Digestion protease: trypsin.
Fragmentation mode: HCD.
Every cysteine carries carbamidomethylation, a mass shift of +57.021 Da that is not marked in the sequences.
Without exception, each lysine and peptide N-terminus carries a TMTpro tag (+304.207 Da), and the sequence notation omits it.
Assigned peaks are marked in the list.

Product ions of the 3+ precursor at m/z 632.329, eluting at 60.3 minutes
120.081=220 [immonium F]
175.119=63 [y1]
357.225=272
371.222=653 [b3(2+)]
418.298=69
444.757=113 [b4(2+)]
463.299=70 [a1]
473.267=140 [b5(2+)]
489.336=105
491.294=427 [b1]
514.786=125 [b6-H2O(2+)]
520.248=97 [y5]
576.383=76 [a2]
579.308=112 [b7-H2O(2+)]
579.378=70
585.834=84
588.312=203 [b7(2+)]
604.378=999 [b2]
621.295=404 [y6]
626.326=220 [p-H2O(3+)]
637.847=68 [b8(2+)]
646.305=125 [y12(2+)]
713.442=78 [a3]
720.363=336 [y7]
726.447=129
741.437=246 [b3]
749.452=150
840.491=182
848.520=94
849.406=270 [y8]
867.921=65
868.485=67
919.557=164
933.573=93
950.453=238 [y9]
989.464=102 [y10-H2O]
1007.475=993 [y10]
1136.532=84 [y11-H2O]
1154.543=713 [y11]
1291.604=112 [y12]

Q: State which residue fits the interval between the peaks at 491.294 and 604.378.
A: The gap equals 113.084 and corresponds to leucine or isoleucine (L/I), which has a residue mass of 113.084.

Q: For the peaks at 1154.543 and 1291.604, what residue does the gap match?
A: Observed difference: 137.061. Matching residue: histidine (H). Residue mass: 137.059.

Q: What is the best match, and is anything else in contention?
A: WIHFGTEVTNSSGR
Probability: 99%

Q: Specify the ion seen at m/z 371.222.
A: The ion b3(2+) gives the peak at m/z 371.222; it corresponds to the first 3 residues (WIH), charge 2+.